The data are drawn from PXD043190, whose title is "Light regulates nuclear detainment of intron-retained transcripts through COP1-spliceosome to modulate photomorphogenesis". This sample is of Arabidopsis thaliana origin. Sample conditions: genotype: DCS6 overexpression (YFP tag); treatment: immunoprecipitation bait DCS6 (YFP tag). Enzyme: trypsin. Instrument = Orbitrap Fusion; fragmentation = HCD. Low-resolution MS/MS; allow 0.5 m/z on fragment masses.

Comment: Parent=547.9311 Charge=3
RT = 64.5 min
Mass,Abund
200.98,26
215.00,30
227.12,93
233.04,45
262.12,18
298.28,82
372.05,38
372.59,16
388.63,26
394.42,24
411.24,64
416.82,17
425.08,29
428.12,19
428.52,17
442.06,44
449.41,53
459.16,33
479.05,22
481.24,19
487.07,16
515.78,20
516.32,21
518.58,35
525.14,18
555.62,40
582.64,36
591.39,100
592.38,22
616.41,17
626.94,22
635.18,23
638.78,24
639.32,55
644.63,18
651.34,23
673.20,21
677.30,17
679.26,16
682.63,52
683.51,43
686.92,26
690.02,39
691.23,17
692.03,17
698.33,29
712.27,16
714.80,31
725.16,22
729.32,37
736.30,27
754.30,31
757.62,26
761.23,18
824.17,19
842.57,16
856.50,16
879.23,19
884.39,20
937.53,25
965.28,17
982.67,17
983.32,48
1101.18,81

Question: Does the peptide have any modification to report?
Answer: Negative.

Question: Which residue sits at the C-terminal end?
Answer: It is histidine (H).

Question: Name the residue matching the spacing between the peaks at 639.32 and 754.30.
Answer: Taking the difference yields 114.98, in agreement with aspartate (D), residue mass 115.03.

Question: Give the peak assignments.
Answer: 227.12 (y2 +AH), 298.28 (y3 +A), 411.24 (y4 +L), 639.32 (y6 +DL), 754.30 (y7 +D), 555.62 (y10²⁺ +KDL), 591.39 (y11²⁺ +A), 626.94 (y12²⁺ +A), 616.41 (b11²⁺), 233.04 (a2), 388.63 (b7²⁺ or y11-H2O³⁺)

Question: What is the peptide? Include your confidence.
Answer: EMEAAKDLDDLLAAH
Match probability: 99%
Lower-ranked matches: none in contention

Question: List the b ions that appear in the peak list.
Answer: b11.

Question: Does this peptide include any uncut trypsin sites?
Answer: Uncut after K6; total 1.

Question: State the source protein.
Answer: Gamma-tubulin complex component 3 (GCP3, Q9FG37), residues 687 to 701 (other genes whose proteins hold it: 2).

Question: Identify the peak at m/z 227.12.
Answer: m/z 227.12 is y2: the last 2 residues (AH), charge 1+.